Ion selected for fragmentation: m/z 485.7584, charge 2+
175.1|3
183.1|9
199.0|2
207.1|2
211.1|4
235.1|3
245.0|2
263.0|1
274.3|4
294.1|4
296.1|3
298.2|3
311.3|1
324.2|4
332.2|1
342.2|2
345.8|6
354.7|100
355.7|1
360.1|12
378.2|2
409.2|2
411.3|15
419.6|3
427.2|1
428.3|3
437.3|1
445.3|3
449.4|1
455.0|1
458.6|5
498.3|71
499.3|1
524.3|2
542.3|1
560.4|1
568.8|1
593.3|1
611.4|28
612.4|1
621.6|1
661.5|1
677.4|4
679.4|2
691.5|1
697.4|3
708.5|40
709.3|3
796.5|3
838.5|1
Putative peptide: [Formyl]-SFPISHVR, 0.50 / S[Formyl]FPISHVR, 0.40
Precursor neutral mass: 969.502 Da
Fragment annotation (best match):
- y1, 175.1
- a2, 235.1
- y2, 274.3
- y6++, 354.7
- b3, 360.1
- y3, 411.3
- y7++, 428.3
- a4, 445.3
- y4, 498.3
- y4 M+1, 499.3
- y5, 611.4
- y5 M+1, 612.4
- b6, 697.4
- y6, 708.5
- y6 M+1, 709.3
- b7, 796.5

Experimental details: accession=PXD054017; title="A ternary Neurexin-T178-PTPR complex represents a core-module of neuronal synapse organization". Species in the dataset: Mus musculus and Rattus norvegicus. Brain or neuron membrane fractions solubilized in CL-91, affinity-purified, run briefly on SDS-PAGE, lanes cut in two sections, in-gel trypsin digest; nanoLC C18, acetic acid/acetonitrile gradient, Orbitrap Elite (CID top10) or Q Exactive HF-X (HCD top25), positive mode. Recorded for this sample: material: brain membrane fraction; treatment: affinity purification with anti-XKR6; method: Orbitrap Elite, CID top10. Proteins were proteolysed with trypsin. Fragment m/z values are accurate only to about 0.5.